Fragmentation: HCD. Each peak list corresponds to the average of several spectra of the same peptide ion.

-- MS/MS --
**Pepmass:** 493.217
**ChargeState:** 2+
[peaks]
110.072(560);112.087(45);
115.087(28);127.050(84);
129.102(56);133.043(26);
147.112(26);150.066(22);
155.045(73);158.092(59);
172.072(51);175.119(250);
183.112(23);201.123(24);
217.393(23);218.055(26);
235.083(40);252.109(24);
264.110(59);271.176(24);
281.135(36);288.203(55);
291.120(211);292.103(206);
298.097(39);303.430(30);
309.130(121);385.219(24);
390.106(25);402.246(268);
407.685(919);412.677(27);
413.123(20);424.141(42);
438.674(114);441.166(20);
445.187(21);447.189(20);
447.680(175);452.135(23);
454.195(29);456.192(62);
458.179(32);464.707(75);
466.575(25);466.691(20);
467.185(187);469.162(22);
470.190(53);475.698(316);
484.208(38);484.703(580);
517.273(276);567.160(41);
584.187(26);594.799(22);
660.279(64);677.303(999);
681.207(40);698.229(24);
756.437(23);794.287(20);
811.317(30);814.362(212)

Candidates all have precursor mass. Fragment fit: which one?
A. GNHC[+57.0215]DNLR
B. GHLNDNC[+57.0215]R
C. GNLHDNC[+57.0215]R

GNHC[+57.0215]DNLR (A).

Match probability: 0.99
Assignments: {"677.303": "y5", "407.685": "y6++", "484.703": "precursor-NH3++", "110.072": "Imm-H", "517.273": "y4", "402.246": "y3", "175.119": "y1", "814.362": "y6", "291.120": "b3-H2O", "292.103": "b3-NH3", "309.130": "b3", "464.707": "y7++", "155.045": "b2-NH3", "660.279": "y5-NH3", "456.192": "y7-NH3++", "158.092": "y1-NH3", "288.203": "y2", "172.072": "b2", "112.087": "Imm-R-NH3", "567.160": "b5-NH3", "235.083": "b4++", "681.207": "b6-NH3", "298.097": "internal-HC[+57.0215]", "484.208": "precursor-H2O++", "281.135": "a3", "811.317": "b7", "584.187": "b5", "133.043": "Imm-C(cam)", "390.106": "internal-C[+57.0215]DN", "698.229": "b6", "385.219": "y3-NH3", "252.109": "internal-NH", "271.176": "y2-NH3", "452.135": "b4-NH3", "469.162": "b4", "794.287": "b7-NH3", "441.166": "a4", "413.123": "internal-HC[+57.0215]D"}